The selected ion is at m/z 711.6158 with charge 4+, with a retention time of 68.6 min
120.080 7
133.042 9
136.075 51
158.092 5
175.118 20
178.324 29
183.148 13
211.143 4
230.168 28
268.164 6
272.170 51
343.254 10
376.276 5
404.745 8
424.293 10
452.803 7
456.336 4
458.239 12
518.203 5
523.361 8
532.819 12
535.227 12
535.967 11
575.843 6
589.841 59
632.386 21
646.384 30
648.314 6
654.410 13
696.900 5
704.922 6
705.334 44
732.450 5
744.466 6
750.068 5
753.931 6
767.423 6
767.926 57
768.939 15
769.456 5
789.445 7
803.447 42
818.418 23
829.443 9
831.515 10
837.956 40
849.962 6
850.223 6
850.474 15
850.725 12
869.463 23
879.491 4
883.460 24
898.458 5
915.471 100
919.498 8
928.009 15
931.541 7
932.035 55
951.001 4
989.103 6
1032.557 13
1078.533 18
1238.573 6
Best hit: (tmt)-IFK(tmt)GC(cam)NIENAC(cam)YPLGIC(cam)AER
Confidence: near certain
Mods: a TMT 6/10/11-plex tag on the N-terminus, a TMT 6/10/11-plex tag on K3, carbamidomethylation on C5, carbamidomethylation on C11 and carbamidomethylation on C17
Precursor error: +0.2 ppm
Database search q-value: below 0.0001
Organism: Homo sapiens
Precursor neutral mass: 2842.434 Da
Peak assignments: 120.080 [imm. F], 133.042 [imm. C(cam)], 136.075 [imm. Y], 158.092 [y1-17], 175.118 [y1], 183.148 [int. PL-28], 211.143 [int. PL], 230.168 [cleaved tag], 268.164 [int. PLG], 343.254 [b1], 424.293 [b3^2+], 452.803 [b4^2+], 458.239 [y8^2+], 518.203 [y4-17], 532.819 [b5^2+], 535.227 [y4], 589.841 [b6^2+], 646.384 [b7^2+], 648.314 [y5], 705.334 [y6], 767.926 [b9^2+], 803.447 [b10^2+], 818.418 [y7], 883.460 [b11^2+], 915.471 [y8], 1078.533 [y9], 1238.573 [y10]

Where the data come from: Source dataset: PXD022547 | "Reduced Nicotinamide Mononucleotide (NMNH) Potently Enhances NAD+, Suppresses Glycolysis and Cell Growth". The sample comes from Homo sapiens. Sample details: material: cultured cells. Protease for the digest: trypsin. These are HCD spectra acquired on Orbitrap Fusion Lumos.